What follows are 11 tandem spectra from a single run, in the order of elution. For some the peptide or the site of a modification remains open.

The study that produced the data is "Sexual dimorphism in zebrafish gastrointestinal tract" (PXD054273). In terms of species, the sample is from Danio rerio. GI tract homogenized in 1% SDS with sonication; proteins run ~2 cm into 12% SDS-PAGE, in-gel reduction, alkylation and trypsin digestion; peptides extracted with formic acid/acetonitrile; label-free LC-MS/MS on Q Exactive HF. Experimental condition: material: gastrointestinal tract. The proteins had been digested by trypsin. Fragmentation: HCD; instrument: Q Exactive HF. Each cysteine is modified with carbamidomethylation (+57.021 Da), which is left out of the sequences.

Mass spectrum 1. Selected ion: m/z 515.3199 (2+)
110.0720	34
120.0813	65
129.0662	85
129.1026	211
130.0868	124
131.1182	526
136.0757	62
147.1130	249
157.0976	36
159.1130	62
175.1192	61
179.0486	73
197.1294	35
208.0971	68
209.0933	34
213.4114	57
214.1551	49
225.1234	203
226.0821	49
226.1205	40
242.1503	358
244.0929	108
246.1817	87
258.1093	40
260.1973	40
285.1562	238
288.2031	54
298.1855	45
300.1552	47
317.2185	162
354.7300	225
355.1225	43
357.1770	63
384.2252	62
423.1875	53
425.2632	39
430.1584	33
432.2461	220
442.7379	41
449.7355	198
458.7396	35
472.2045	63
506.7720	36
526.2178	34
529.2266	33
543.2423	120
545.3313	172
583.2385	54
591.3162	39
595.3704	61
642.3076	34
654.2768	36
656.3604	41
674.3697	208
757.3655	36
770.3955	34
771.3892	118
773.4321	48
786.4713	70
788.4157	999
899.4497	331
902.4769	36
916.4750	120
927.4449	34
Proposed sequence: EVAEVKKVK
Confidence in the match: 35%
Next best: anything else (65%)
Annotation:
* 147.1130 = y1
* 246.1817 = y2
* 300.1552 = b3
* 656.3604 = b6
* 129.1026 = y1-H2O
* 130.0868 = y1-NH3
* 384.2252 = b7-NH3++

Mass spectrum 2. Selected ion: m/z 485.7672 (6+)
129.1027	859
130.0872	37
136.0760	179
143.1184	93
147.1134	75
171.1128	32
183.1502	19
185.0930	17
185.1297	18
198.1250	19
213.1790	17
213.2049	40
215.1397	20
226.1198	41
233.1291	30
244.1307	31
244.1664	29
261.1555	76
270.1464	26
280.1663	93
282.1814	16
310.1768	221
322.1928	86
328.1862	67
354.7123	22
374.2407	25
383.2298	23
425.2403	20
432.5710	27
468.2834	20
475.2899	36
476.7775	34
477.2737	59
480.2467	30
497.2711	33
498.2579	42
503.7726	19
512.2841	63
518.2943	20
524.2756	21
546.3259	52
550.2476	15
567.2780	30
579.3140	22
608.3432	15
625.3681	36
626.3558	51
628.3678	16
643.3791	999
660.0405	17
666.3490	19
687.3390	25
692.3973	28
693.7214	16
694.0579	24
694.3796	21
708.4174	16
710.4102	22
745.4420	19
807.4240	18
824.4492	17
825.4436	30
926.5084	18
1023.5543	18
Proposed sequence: LASEPYGITTAHHLGKPLPPNNQTKPK
Confidence in the match: 90%
Next best: none found
PTMs: none; Theoretical neutral mass: 2908.5559 Da
Annotation:
* 147.1134 = y1
* 244.1664 = y2
* 926.5084 = y8
* 1023.5543 = y9
* 512.2841 = y9++
* 626.3558 = y17+++
* 660.0405 = y18+++
* 693.7214 = y19+++
* 185.1297 = b2
* 498.2579 = b5
* 694.3796 = b20+++
* 129.1027 = y1-H2O
* 130.0872 = y1-NH3
* 503.7726 = y9-NH3++
* 608.3432 = y11-H2O++
* 480.2467 = b5-H2O
* 136.0760 = imm Y
* 694.0579 = y19+++ isotope

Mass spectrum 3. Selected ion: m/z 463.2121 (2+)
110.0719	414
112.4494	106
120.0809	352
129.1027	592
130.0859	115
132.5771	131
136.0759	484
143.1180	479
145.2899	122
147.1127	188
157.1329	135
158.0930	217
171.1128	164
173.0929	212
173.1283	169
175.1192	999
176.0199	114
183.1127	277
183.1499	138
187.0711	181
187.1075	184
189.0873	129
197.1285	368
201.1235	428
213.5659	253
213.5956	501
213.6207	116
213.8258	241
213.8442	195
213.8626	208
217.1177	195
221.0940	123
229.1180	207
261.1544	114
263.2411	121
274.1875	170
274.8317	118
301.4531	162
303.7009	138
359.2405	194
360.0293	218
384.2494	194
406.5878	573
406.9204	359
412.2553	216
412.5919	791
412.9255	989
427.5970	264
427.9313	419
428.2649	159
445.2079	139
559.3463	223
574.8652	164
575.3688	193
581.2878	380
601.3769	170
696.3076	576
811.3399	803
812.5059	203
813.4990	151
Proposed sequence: unknown

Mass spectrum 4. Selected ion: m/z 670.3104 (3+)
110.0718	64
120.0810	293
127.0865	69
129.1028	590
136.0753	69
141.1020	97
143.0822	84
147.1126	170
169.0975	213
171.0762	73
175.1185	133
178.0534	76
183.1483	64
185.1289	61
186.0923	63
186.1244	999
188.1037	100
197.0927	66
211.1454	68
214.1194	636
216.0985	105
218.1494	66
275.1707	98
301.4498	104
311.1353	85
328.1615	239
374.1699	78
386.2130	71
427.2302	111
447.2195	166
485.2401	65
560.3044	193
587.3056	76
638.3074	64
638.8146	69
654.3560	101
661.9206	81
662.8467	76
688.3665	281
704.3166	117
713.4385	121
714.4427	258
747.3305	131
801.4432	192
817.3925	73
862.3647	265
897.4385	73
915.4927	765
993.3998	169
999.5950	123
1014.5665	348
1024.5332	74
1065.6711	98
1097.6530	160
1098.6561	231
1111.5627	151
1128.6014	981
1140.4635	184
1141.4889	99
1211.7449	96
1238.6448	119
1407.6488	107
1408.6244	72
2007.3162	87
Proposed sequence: NTGSNKPAVFMDCGFHAR
Confidence in the match: 90%
Next best: none found
PTMs: only the fixed ones; Theoretical neutral mass: 2007.9043 Da
Annotation:
* 175.1185 = y1
* 587.3056 = y5
* 747.3305 = y6
* 374.1699 = y6++
* 862.3647 = y7
* 993.3998 = y8
* 1140.4635 = y9
* 1407.6488 = y12
* 704.3166 = y12++
* 216.0985 = b2
* 188.1037 = a2
* 110.0718 = imm H
* 120.0810 = imm F

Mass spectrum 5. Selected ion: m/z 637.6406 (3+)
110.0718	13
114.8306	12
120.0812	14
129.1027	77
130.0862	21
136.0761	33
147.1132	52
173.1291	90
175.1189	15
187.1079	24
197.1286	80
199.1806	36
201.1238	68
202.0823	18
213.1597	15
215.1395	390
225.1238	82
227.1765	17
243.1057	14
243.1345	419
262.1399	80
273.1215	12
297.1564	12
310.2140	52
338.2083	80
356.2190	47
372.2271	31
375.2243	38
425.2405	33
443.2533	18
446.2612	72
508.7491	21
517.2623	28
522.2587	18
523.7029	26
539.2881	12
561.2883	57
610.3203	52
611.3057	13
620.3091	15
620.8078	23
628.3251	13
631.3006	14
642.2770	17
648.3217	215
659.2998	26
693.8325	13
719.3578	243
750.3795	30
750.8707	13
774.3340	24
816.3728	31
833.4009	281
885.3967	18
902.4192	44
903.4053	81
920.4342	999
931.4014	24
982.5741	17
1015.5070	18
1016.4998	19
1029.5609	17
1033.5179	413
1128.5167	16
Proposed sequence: no confident match

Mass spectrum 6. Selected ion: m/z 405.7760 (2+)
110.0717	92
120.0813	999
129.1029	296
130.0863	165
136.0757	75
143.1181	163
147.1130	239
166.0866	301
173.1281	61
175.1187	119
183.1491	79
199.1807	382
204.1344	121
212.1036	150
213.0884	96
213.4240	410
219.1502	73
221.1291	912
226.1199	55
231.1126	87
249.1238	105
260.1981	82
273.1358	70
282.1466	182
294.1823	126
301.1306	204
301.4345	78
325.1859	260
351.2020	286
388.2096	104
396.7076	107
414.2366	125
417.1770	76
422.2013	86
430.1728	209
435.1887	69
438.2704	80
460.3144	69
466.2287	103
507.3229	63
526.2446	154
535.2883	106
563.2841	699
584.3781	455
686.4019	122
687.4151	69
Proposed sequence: NLPLLIK
Confidence in the match: 40%
Next best: NLPLILK (5%); NIPLLIK (5%); anything else (50%)
The sequence fits with Ile and with Leu.
Annotation (top candidate):
* 147.1130 = y1
* 260.1981 = y2
* 325.1859 = b3
* 438.2704 = b4
* 129.1029 = y1-H2O
* 130.0863 = y1-NH3

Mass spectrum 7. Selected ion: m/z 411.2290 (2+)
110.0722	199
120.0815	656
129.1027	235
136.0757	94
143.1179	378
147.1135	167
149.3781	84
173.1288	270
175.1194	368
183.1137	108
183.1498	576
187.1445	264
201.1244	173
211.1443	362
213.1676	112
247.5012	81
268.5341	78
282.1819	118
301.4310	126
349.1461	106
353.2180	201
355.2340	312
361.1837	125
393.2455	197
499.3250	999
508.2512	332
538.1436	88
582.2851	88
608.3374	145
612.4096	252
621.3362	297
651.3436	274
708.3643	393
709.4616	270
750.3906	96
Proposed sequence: LSLFADR
Confidence in the match: 95%
Next best: none found
PTMs: none; Theoretical neutral mass: 820.4443 Da
Annotation:
* 175.1194 = y1
* 361.1837 = y3
* 508.2512 = y4
* 621.3362 = y5
* 708.3643 = y6
* 201.1244 = b2
* 183.1137 = b2-H2O
* 173.1288 = a2
* 120.0815 = imm F

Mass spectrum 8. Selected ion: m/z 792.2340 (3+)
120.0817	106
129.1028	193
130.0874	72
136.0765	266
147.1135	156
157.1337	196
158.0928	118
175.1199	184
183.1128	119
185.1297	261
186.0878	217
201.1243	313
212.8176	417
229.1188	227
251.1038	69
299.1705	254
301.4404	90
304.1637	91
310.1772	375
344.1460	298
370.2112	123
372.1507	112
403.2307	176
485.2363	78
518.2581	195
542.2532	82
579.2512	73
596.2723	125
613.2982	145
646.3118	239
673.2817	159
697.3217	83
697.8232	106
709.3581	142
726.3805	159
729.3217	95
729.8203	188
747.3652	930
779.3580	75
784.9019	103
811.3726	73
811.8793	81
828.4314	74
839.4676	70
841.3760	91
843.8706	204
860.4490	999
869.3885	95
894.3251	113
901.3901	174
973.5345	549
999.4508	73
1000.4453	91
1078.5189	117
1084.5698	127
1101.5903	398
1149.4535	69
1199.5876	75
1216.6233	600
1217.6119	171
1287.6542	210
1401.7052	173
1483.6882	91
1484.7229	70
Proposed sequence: no confident match

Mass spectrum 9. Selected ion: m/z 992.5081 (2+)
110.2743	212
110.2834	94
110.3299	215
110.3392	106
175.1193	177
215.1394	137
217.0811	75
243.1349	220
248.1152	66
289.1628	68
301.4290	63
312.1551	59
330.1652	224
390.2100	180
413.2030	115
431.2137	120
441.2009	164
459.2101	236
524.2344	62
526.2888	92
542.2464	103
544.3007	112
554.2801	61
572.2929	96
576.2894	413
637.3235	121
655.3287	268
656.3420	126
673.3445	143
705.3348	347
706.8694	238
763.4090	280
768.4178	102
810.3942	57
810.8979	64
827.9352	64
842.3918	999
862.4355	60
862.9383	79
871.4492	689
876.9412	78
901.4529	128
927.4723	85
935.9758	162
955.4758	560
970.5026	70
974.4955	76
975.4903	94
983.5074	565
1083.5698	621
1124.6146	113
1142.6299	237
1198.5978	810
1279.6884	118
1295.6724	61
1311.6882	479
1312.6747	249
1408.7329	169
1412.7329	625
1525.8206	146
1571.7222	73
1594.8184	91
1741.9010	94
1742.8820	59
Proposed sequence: LESELTIDKLHEWTNR
Confidence in the match: 99%
Next best: none found
PTMs: none; Theoretical neutral mass: 1983.0062 Da
Annotation:
* 175.1193 = y1
* 289.1628 = y2
* 390.2100 = y3
* 576.2894 = y4
* 705.3348 = y5
* 842.3918 = y6
* 955.4758 = y7
* 1083.5698 = y8
* 1198.5978 = y9
* 1311.6882 = y10
* 656.3420 = y10++
* 1412.7329 = y11
* 706.8694 = y11++
* 1525.8206 = y12
* 763.4090 = y12++
* 827.9352 = y13++
* 1741.9010 = y14
* 871.4492 = y14++
* 935.9758 = y15++
* 243.1349 = b2
* 330.1652 = b3
* 459.2101 = b4
* 572.2929 = b5
* 673.3445 = b6
* 901.4529 = b8
* 1142.6299 = b10
* 1279.6884 = b11
* 1408.7329 = b12
* 1594.8184 = b13
* 862.4355 = y14-H2O++
* 862.9383 = y14-NH3++
* 312.1551 = b3-H2O
* 441.2009 = b4-H2O
* 554.2801 = b5-H2O
* 655.3287 = b6-H2O
* 768.4178 = b7-H2O
* 1124.6146 = b10-H2O
* 215.1394 = a2
* 431.2137 = a4
* 544.3007 = a5
* 983.5074 = prec-H2O++
* 217.0811 = internal ES

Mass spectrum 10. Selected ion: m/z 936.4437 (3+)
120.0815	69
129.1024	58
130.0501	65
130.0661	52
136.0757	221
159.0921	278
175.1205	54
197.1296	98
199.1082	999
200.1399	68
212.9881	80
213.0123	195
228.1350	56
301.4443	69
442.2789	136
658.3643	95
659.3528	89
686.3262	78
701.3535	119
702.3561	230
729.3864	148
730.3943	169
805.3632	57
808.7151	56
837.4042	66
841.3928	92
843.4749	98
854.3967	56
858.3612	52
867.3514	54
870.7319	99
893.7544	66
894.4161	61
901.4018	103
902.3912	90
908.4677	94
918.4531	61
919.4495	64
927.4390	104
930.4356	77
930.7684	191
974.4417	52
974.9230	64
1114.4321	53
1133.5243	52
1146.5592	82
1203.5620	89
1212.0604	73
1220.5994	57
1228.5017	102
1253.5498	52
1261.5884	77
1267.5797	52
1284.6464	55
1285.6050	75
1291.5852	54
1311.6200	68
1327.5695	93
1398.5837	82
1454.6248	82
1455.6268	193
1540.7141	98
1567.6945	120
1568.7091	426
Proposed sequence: no reliable match

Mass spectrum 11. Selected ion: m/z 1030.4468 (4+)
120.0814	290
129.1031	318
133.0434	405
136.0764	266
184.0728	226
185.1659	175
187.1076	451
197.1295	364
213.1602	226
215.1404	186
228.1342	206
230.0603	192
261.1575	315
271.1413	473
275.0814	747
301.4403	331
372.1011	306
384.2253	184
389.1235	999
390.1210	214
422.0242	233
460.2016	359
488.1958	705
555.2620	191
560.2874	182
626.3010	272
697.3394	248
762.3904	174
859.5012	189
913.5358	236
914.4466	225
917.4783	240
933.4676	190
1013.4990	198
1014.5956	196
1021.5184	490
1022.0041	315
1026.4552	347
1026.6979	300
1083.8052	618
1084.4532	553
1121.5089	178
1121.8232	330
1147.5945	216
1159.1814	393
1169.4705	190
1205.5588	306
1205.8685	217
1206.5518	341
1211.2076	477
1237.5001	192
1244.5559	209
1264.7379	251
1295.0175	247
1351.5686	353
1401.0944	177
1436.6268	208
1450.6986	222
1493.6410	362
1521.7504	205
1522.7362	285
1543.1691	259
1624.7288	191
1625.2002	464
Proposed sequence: CNNVGVNIYVDAVINHMCGSGGGSGTHSSCGSYFNANNK
Confidence in the match: 90%
Next best: none found
PTMs: only the fixed ones; Theoretical neutral mass: 4117.7524 Da
Annotation:
* 261.1575 = y2
* 560.2874 = y5
* 1237.5001 = y24++
* 1493.6410 = y29++
* 1543.1691 = y30++
* 1624.7288 = y31++
* 1159.1814 = y33+++
* 1211.2076 = y35+++
* 275.0814 = b2
* 389.1235 = b3
* 488.1958 = b4
* 1625.2002 = b32++
* 1083.8052 = b32+++
* 129.1031 = y1-H2O
* 372.1011 = b3-NH3
* 133.0434 = a1
* 460.2016 = a4
* 271.1413 = internal NVG
* 384.2253 = internal GVNI
* 120.0814 = imm F
* 136.0764 = imm Y